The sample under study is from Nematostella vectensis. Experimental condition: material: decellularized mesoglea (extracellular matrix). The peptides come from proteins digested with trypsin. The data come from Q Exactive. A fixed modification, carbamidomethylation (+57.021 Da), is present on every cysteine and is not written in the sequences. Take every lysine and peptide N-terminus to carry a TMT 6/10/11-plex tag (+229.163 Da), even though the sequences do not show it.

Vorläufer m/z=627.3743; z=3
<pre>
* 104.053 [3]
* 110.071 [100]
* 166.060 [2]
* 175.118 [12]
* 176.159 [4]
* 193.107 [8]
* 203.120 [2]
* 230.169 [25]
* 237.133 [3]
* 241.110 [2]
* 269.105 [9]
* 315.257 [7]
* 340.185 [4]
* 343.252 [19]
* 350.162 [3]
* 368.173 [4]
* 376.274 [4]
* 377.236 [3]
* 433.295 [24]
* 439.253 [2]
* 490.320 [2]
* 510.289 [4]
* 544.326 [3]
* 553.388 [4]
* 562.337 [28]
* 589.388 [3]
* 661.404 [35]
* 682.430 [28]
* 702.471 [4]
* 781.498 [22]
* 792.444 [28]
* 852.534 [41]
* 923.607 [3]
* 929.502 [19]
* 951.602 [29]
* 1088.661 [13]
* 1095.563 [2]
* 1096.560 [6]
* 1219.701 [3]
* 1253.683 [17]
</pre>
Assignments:
y(1) +K	376.274
y(2) +G	433.295
y(3) +E	562.337
y(4) +V	661.404
y(5) +M	792.444
y(6) +H	929.502
b(1) +L	343.252
b(3) +PL	553.388
b(4) +E	682.430
b(5) +V	781.498
b(6) +A	852.534
b(7) +V	951.602
b(8) +H	1088.661
b(9) +M	1219.701
y(3)-H2O	544.326
a(1)	315.257
a(7)	923.607
int(VH)	237.133
int(HM-CO)	241.110
int(HM)	269.105
int(PLE)	340.185
int(VHM)	368.173
int(PLEV)	439.253
int(PLEVA)	510.289
imm M	104.053
imm H	110.071
tag ion	230.169
Putative peptide: LPLEVAVHMVEGK
Probability correct: 99%
Elemental formula: C80[13C]8H148N18[15N]2O22S; Calculated monoisotopic mass: 1879.1007 Da; Error: +0.2 ppm; Intensity explained: 87%; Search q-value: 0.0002; Taxon: Nematostella vectensis; Residues the ladder does not order: P2-L3